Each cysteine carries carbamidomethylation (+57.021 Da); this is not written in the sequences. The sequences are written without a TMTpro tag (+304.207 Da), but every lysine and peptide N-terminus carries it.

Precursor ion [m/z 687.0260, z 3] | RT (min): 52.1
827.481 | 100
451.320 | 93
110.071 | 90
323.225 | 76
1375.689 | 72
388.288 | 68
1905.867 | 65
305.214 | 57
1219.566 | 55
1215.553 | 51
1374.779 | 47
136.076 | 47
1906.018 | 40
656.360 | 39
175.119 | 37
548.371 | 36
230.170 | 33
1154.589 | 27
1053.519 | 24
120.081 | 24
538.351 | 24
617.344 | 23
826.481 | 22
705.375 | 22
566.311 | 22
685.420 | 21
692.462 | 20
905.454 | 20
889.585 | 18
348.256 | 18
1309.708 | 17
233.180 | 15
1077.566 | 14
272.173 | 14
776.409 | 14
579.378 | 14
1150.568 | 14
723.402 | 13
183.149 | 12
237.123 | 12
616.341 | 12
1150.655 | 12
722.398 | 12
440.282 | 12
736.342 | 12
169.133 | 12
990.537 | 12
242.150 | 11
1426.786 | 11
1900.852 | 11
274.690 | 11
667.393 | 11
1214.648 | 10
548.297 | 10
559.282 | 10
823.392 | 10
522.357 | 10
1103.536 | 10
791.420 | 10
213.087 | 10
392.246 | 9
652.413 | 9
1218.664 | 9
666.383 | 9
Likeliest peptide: SSSVGSSSSYPISSAVPR
Est. probability: 90%
Modifications: only the fixed ones; Chemical formula: C81[13C]7H144N22[15N]2O32; Theoretical neutral mass: 2058.0554 Da; Matched intensity: 15%; Bonds covered: 7 of 17; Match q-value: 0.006; Precursor neutral mass: 2058.056 Da; Stretches of unproven order: V4-G5, S6-Y10, P11-I12, S13-V16
Annotation:
intact tag	305.214
imm. Y	136.076
y1	175.119
y8	826.481
b3	566.311
y2	272.173
y6	616.341
b5	722.398
b3-H2O	548.297
b6-H2O	791.420
b1	392.246

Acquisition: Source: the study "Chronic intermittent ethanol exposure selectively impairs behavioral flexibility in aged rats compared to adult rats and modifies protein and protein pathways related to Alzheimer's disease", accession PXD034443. The analysed material came from Rattus norvegicus. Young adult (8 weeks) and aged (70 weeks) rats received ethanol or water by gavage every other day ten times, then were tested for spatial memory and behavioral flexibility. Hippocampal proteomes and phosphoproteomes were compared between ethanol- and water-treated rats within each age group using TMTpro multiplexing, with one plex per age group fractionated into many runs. Sample conditions: material: hippocampus; time: young adult (8 weeks old at start); tmt mix: ethanol gavage and water gavage rats; fraction: 24. The digest was prepared with trypsin. The instrument used was Q Exactive HF.